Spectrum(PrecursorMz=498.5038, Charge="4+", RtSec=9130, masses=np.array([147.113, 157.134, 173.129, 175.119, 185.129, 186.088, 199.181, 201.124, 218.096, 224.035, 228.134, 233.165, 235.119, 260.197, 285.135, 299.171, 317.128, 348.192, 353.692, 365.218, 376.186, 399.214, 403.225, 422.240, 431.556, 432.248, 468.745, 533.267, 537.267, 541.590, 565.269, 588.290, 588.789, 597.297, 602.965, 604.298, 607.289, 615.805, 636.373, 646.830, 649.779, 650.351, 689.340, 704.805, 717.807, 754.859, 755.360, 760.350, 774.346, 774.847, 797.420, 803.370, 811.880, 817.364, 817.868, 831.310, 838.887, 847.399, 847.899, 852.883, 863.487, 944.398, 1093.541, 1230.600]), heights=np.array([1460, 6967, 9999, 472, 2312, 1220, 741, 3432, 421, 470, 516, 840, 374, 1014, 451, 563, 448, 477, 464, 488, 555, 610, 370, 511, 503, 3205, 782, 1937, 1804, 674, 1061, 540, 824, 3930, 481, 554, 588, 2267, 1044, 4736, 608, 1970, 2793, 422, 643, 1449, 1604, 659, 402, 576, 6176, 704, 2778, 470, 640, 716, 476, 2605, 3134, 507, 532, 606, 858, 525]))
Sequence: ALIANMFHDDFRYHLK (very high, 99%)
PTMs: none
Precursor mass error: -1.1 ppm
Cleavages seen: 10 of 15
Measured neutral mass: 1989.986 Da
Order not fixed by the main ion series: A1-L2, F11-H14
Assigned peaks:
147.113  y1
157.134  a2
185.129  b2
260.197  y2
299.171  int IAN
317.128  int ANM
432.248  y6^2
541.590  y12^3
565.269  y13^3
602.965  y14^3
604.298  int FRYH
607.289  y9-NH3^2
615.805  y9^2
689.340  y10^2
754.859  y11^2
755.360  y11^2 M+1
803.370  y12-NH3^2
811.880  y12^2
838.887  y13-NH3^2
847.399  y13^2
847.899  y13^2 M+1
863.487  y6
1093.541  y8
1230.600  y9
Likely interfering peptide: SLFLDFQK [z=2] - b2 201.124, b3 348.192, y3 422.240, y4 537.267, y5 650.351, y6 797.420

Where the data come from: The specimen is from Drosophila melanogaster. Enzyme: trypsin. The mass spectrometer used was Q Exactive Plus, with HCD as the fragmentation method.